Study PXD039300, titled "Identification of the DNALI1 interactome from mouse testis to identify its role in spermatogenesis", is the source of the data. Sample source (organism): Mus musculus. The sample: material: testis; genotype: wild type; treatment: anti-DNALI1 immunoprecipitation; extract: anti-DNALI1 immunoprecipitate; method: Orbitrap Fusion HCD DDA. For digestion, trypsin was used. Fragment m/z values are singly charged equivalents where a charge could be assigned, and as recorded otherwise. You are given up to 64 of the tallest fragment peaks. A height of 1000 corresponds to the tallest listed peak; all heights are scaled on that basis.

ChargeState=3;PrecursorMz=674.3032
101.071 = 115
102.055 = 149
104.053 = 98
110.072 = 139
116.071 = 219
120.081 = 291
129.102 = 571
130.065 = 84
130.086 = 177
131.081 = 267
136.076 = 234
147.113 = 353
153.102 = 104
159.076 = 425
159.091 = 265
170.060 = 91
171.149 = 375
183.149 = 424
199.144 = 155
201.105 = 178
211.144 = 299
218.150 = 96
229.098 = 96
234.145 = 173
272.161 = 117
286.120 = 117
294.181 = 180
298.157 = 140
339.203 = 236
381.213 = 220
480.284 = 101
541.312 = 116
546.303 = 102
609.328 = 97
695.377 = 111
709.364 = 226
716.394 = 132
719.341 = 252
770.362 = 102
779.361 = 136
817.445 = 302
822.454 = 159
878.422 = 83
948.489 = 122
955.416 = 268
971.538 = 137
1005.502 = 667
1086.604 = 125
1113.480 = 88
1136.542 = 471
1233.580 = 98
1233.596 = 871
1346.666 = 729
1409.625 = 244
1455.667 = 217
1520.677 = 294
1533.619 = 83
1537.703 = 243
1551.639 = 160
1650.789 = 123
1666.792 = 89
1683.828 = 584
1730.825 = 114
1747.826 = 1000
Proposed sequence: WKTSFEEGTGEC[Carbamidomethyl]EVFSK
Probability: 99%
Lower-ranked matches: none found
Modified residues: carbamidomethylation on C12 | Chemical formula: C89H129N21O31S | Calculated mass: 2019.8884 Da | Matched intensity: 20% | Protein match: Heat shock 70 kDa protein 4L (Hspa4l, P48722) | Position in protein: 406-422 | Species: Mus musculus | Residues the ladder does not order: W1-E6, G8-T9, G10-C12
Peak assignments: 147.113 -> y1; 234.145 -> y2; 381.213 -> y3; 480.284 -> y4; 609.328 -> y5; 955.416 -> y8; 1113.480 -> y10; 779.361 -> b6; 129.102 -> y1-18; 130.086 -> y1-17; 298.157 -> b2-17; 102.055 -> Imm-E; 120.081 -> Imm-F; 159.091 -> Imm-W